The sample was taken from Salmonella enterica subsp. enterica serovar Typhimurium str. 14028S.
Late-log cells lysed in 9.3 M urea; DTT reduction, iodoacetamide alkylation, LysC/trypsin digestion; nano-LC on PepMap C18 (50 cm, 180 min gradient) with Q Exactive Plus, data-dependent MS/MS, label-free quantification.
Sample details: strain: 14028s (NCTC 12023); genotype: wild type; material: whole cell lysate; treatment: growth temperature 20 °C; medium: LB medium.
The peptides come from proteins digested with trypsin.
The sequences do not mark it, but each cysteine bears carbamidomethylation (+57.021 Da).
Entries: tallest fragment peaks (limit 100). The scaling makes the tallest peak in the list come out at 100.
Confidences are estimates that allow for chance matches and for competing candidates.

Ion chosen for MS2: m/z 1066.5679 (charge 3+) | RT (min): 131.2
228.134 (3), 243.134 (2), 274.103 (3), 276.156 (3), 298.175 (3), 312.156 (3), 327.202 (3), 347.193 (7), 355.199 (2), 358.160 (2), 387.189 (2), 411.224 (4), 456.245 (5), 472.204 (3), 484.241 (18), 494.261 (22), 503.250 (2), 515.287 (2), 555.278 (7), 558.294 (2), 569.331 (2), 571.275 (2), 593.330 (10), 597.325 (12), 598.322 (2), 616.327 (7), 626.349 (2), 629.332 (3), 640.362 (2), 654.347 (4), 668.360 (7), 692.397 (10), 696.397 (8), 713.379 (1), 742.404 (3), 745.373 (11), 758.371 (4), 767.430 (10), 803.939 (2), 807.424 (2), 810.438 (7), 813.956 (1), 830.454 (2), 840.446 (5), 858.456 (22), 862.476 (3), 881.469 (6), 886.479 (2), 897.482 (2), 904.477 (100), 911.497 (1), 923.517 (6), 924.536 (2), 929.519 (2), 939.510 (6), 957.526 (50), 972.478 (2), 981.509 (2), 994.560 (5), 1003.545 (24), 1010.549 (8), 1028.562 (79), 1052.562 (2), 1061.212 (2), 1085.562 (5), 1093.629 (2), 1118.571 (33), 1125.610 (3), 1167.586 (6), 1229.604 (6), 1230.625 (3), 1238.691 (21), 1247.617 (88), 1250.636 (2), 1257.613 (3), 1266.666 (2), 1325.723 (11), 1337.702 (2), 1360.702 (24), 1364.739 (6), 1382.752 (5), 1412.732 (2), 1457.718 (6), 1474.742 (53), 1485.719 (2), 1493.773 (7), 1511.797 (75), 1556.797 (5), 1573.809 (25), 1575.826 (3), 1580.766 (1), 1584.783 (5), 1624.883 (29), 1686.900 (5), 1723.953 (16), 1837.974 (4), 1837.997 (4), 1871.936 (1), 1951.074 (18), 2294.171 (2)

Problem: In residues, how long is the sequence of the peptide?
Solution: Peptide length = 30 residues.

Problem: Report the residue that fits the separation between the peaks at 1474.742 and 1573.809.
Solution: The interval measures 99.067 and matches valine (V), residue mass 99.068.

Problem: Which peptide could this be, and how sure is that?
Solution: KDTGTIEIVAPLSGEIVNIEDVPDVVFAEK
Confidence in the match: 99%

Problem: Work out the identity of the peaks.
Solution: 228.134: int(NI), 243.134: int(IE), 274.103: int(DTG), 276.156: y2, 298.175: int(PLS), 312.156: int(DVP), 327.202: int(IVN), 347.193: y3, 355.199: int(PLSG), 358.160: int(IED), 387.189: int(LSGE), 411.224: int(VPDV), 456.245: int(EIVN), 472.204: int(NIED), 484.241: int(PLSGE), 494.261: y4, 503.250: b5, 558.294: int(PDVVF), 593.330: y5, 597.325: int(PLSGEI), 598.322: b6-H2O, 616.327: b6, 629.332: int(PDVVFA), 692.397: y6, 745.373: b7, 803.939: b16-H2O^2, 807.424: y7, 840.446: b8-H2O, 858.456: b8, 862.476: b17^2, 904.477: y8, 939.510: b9-H2O, 957.526: b9, 1003.545: y9, 1010.549: b10-H2O, 1028.562: b10, 1085.562: y20^2, 1118.571: y10, 1125.610: b11, 1229.604: y11-H2O, 1238.691: b12, 1247.617: y11, 1325.723: b13, 1360.702: y12, 1364.739: b14-H2O, 1382.752: b14, 1457.718: y13-NH3, 1474.742: y13, 1493.773: b15-H2O, 1511.797: b15, 1556.797: y14-NH3, 1573.809: y14, 1624.883: b16, 1686.900: y15, 1723.953: b17, 1837.997: b18, 1951.074: b19

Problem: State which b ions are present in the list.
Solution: b5, b6, b7, b8, b9, b10, b11, b12, b13, b14, b15, b16, b17, b18 and b19.

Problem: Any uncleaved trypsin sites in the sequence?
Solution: 1 missed: after K1.

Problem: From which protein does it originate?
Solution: PTS system glucose-specific EIIA component (crr, P0A283, Salmonella typhimurium), residues 16 to 45; the same sequence is also encoded elsewhere (other genes: 4).